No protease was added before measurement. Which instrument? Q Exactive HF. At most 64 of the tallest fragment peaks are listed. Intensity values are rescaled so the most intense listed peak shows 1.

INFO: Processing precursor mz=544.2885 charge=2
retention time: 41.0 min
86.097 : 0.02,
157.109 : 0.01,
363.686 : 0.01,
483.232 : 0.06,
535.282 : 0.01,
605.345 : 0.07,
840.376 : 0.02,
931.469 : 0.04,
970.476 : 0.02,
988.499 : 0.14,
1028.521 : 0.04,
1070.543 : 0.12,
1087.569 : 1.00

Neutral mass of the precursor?
Multiplying (m/z − 1.00728) by 2 gives a neutral mass of 1086.562 Da.

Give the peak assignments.
ion	m/z
imm L/I	86.097
b(6)^2	363.686
b(4)	483.232
precursor-18^2	535.282
y(5)	605.345
b(7)-17	840.376
y(8)	931.469
precursor	1087.569

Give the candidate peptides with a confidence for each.
RPNDSRMLV
Probability: 0.99

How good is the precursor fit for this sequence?
m/z (calc) = 544.2875; error = +1.9 ppm.